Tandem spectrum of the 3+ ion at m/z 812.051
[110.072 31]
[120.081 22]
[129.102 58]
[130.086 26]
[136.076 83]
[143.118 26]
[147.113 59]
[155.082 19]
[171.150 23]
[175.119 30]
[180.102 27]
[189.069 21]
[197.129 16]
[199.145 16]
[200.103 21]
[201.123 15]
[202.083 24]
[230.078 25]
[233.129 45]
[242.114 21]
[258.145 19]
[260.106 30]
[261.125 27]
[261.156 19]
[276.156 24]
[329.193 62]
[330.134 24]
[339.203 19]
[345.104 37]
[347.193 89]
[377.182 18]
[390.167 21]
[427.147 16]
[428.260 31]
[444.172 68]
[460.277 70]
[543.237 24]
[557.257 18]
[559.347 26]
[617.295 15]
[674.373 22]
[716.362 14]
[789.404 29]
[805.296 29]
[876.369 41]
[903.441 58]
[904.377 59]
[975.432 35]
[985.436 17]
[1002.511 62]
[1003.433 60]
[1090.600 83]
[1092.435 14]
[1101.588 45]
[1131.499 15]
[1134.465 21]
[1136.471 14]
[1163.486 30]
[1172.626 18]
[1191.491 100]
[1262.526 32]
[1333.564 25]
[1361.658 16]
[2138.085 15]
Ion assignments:
mz,ion
110.072,Imm-H
129.102,y1-H2O
130.086,y1-NH3
136.076,Imm-Y
147.113,y1
171.150,internal VV-CO
189.069,internal MG
199.145,internal VV
200.103,internal GAA
202.083,internal ND-CO
230.078,internal ND
258.145,y2-H2O
260.106,internal MGA
276.156,y2
345.104,internal NDD
347.193,y3
444.172,b8-NH3²⁺
460.277,y4
559.347,y5
674.373,y6
716.362,y14²⁺
789.404,y7
805.296,b7
903.441,y8
975.432,a9
1002.511,y9
1003.433,b9
1101.588,y10
1134.465,b10
1172.626,y11
1191.491,b11
1262.526,b12
1333.564,b13
Potential peptides: {"YMNGHSDVVMGAAVVNDDVIAEK": 0.99}
Bonds covered: 15 of 22
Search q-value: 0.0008
Protein: cystathionine gamma-lyase (LOC118272150, A0A2H1VG61)
Protein positions: 208-230

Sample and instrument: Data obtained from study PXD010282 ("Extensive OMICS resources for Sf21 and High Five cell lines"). The study covers Spodoptera frugiperda and Trichoplusia ni. Sample conditions: strain: Sf21; material: cells; extract: tryptic peptides, high pH reversed-phase prefractionated; method: MaxQuant Andromeda peak list, HCD FTMS. The proteins were cleaved with trypsin. Fragment m/z values are singly charged equivalents where a charge could be assigned, and as recorded otherwise.